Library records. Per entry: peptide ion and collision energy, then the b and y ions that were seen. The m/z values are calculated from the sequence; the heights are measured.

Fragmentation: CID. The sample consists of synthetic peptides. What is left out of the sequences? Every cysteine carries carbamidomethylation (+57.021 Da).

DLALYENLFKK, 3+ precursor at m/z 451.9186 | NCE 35
138.11: 1% y2++
147.11: 1% y1
229.12: 18% b2
268.18: 1% y4++
275.21: 1% y2
300.16: 5% b3
389.73: 2% y6++
413.24: 5% b4
422.28: 2% y3
471.26: 16% y7++
527.80: 23% y8++
535.36: 1% y4
563.32: 100% y9++
576.30: 94% b5
604.32: 1% b10++
619.86: 1% y10++
649.40: 1% y5
705.35: 1% b6
778.45: 1% y6
819.39: 1% b7
1079.54: 1% b9

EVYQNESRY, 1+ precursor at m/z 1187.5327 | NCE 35
338.18: 3% y2
392.18: 1% b3
425.21: 41% y3
520.24: 2% b4
554.26: 8% y4
634.28: 5% b5
668.30: 7% y5
763.33: 6% b6
796.36: 9% y6
850.36: 2% b7
959.42: 13% y7
1006.46: 100% b8
1058.49: 100% y8

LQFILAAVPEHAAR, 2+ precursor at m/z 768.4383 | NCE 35
242.15: 4% b2
246.16: 1% y2
317.19: 2% y3
389.22: 17% b3
390.21: 8% y7++
425.73: 1% y8++
454.25: 8% y4
461.25: 2% y9++
502.30: 9% b4
574.33: 9% y11++
583.29: 4% y5
610.35: 3% b11++
615.39: 16% b5
647.87: 8% y12++
680.35: 100% y6
681.38: 91% b13++
686.42: 12% b6
711.90: 9% y13++
757.46: 19% b7
779.42: 33% y7
850.45: 39% y8
856.53: 19% b8
921.49: 39% y9
953.58: 6% b9
1034.57: 20% y10
1082.62: 3% b10
1147.66: 6% y11
1219.68: 1% b11
1290.72: 1% b12
1294.73: 4% y12
1361.76: 1% b13

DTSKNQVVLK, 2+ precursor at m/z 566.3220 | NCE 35
217.08: 3% b2
260.20: 21% y2
304.11: 2% b3
359.27: 12% y3
387.19: 12% b7++
414.77: 9% y7++
432.21: 5% b4
436.73: 7% b8++
458.28: 29% y8++
458.33: 29% y4
493.27: 12% b9++
508.81: 100% y9++
546.25: 11% b5
586.39: 5% y5
674.31: 9% b6
700.44: 35% y6
773.38: 15% b7
828.53: 9% y7
872.45: 34% b8
915.56: 10% y8
985.53: 26% b9
1016.61: 1% y9

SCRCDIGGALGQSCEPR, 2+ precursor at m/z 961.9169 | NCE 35
272.17: 5% y2
401.21: 3% y3
404.17: 6% b3
453.68: 1% b8++
489.20: 2% b9++
509.24: 1% y9++
561.24: 2% y4
564.20: 3% b4
574.25: 2% b11++
622.81: 2% y12++
638.28: 2% b12++
648.28: 8% y5
679.23: 100% b5
680.32: 23% y13++
760.34: 1% y14++
776.34: 9% y6
792.31: 13% b6
826.33: 3% b15++
833.36: 52% y7
838.39: 17% y15++
849.33: 4% b7
874.86: 3% b16++
906.36: 6% b8
918.40: 17% y16++
946.44: 25% y8
977.39: 10% b9
1017.48: 5% y9
1074.50: 10% y10
1090.48: 7% b10
1131.52: 30% y11
1147.50: 2% b11
1244.61: 97% y12
1275.56: 9% b12
1359.63: 10% y13
1362.59: 3% b13
1519.66: 6% y14
1522.62: 3% b14
1651.66: 53% b15
1748.71: 2% b16

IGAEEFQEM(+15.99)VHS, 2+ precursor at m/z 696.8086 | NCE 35
242.15: 5% b3
243.11: 11% y2
342.18: 8% y3
371.19: 12% b4
373.66: 2% y6++
447.19: 3% y7++
489.21: 32% y4
500.24: 19% b5
511.72: 2% y8++
576.24: 5% y9++
611.76: 34% y10++
618.26: 61% y5
640.27: 18% y11++
644.29: 42% b11++
647.30: 21% b6
746.31: 47% y6
775.36: 23% b7
893.38: 100% y7
904.40: 14% b8
1022.42: 63% y8
1051.44: 8% b9
1150.51: 19% b10
1151.47: 25% y9
1222.50: 6% y10
1279.53: 9% y11

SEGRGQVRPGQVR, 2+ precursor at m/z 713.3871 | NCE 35
274.10: 3% b3
274.19: 3% y2
402.25: 1% y3
430.20: 5% b4
470.28: 1% y8++
484.26: 1% b9++
487.23: 1% b5
498.79: 5% y9++
556.32: 25% y5
576.80: 9% b11++
576.84: 9% y10++
605.35: 100% y11++
615.28: 5% b6
626.33: 26% b12++
669.87: 4% y12++
714.35: 1% b7
811.49: 3% y7
870.45: 9% b8
939.55: 1% y8
967.51: 1% b9
996.57: 8% y9
1152.59: 2% b11
1152.67: 2% y10
1209.69: 1% y11
1251.66: 5% b12

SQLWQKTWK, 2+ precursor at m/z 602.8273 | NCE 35
216.10: 42% b2
329.18: 25% b3
333.19: 15% y2
386.21: 1% b6++
434.24: 29% y3
436.73: 1% b7++
438.74: 3% y6++
495.28: 57% y7++
515.26: 19% b4
529.77: 3% b8++
559.31: 10% y8++
562.33: 25% y4
643.32: 9% b5
690.39: 40% y5
771.41: 5% b6
872.46: 21% b7
876.47: 100% y6
989.56: 80% y7
1058.54: 17% b8

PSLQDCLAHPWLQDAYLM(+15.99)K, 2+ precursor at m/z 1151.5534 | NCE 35
407.23: 4% y3
426.23: 4% b4
511.74: 1% b9++
541.26: 16% b5
560.27: 1% b10++
570.30: 6% y4
592.29: 3% y9++
641.33: 18% y5
653.31: 1% b11++
701.29: 2% b6
709.35: 1% y11++
744.87: 1% y12++
756.36: 4% y6
773.88: 1% b13++
801.41: 1% y13++
814.38: 5% b7
831.39: 1% b14++
866.91: 3% b15++
884.42: 4% y7
885.41: 13% b8
938.94: 4% y15++
948.44: 9% b16++
997.50: 8% y8
1002.97: 2% y16++
1004.98: 12% b17++
1022.47: 100% b9
1059.51: 1% y17++
1078.50: 7% b18++
1103.03: 7% y18++
1183.58: 5% y9
1280.63: 77% y10
1305.60: 8% b11
1417.69: 22% y11
1418.69: 27% b12
1488.73: 9% y12
1546.75: 8% b13
1601.81: 4% y13
1661.77: 33% b14
1732.81: 7% b15
1761.85: 7% y14
1876.87: 1% y15
1895.87: 8% b16

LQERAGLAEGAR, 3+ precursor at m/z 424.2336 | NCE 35
152.09: 1% y3++
175.12: 2% y1
216.61: 1% y4++
242.15: 18% b2
246.16: 2% y2
252.13: 8% y5++
264.15: 1% b4++
299.67: 1% b5++
303.18: 26% y3
308.67: 2% y6++
328.18: 3% b6++
337.19: 1% y7++
371.19: 18% b3
384.72: 11% b7++
420.24: 1% b8++
432.22: 28% y4
450.75: 6% y9++
484.76: 14% b9++
503.26: 26% y5
513.27: 2% b10++
515.28: 100% y10++
527.29: 2% b4
579.30: 23% y11++
598.33: 3% b5
616.34: 2% y6
655.35: 6% b6
673.36: 1% y7
744.40: 1% y8
768.44: 9% b7
839.47: 3% b8
900.50: 1% y9
968.52: 1% b9

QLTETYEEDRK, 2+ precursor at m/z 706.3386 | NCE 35
242.15: 10% b2
303.21: 100% y2
343.20: 8% b3
418.24: 30% y3
420.20: 1% y6++
470.72: 24% y7++
472.24: 8% b4
535.24: 6% y8++
547.28: 42% y4
573.29: 8% b5
585.77: 47% y9++
633.29: 84% b10++
642.31: 35% y10++
676.33: 56% y5
736.35: 4% b6
839.39: 64% y6
865.39: 7% b7
940.44: 81% y7
994.44: 7% b8
1069.48: 34% y8
1109.46: 53% b9
1170.53: 91% y9
1265.56: 9% b10
1283.61: 9% y10